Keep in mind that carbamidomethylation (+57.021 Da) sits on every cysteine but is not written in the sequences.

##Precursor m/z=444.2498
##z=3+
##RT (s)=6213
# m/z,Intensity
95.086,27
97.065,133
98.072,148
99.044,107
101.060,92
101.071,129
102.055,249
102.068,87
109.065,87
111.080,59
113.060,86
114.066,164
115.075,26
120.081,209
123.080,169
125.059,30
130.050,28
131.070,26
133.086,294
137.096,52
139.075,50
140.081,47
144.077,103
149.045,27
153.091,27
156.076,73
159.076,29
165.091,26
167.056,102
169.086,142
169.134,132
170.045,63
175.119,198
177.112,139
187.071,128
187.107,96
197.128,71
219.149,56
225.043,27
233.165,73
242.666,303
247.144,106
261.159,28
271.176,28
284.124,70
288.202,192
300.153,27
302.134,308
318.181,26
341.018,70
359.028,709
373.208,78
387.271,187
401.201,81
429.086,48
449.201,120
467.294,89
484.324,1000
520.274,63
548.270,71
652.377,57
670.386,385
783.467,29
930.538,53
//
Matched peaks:
102.055	imm. E
120.081	imm. F
159.076	int GE-CO
169.134	int PV-CO
175.119	y1
187.071	int GE
187.107	b2
197.128	int PV
219.149	int VF-CO
233.165	int FL-CO
242.666	y4^2+
247.144	int VF
261.159	int FL
271.176	y2-NH3
284.124	b3-H2O
288.202	y2
300.153	int LGE
302.134	b3
318.181	int FLG
373.208	a4
387.271	y3
401.201	b4
449.201	int SDVF
467.294	y4-NH3
484.324	y4
520.274	a5
548.270	b5
652.377	y6-H2O
670.386	y6
783.467	y7
930.538	y8
Peptide: VSDVFLGEPVLR [99%]
Modified residues: none | Precursor error: -1.3 ppm | Matched intensity: 57% | Cleavages seen: 9 of 11 | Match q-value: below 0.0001 | Protein match: Uncharacterized protein (CHLRE_03g204500v5, A0A2K3DZ68) | Position in protein: 748-759 | Observed mass: 1329.728 Da

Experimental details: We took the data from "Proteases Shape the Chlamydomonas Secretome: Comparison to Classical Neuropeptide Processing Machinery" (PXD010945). Source organism: Chlamydomonas reinhardtii. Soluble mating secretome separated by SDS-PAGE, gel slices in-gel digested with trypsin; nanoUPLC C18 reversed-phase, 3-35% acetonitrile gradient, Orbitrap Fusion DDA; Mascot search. Sample details: material: soluble secretome of mating gametes; extract: SDS-PAGE gel slice, tryptic digest. Proteins were proteolysed with trypsin. Analysis was carried out on Orbitrap Fusion.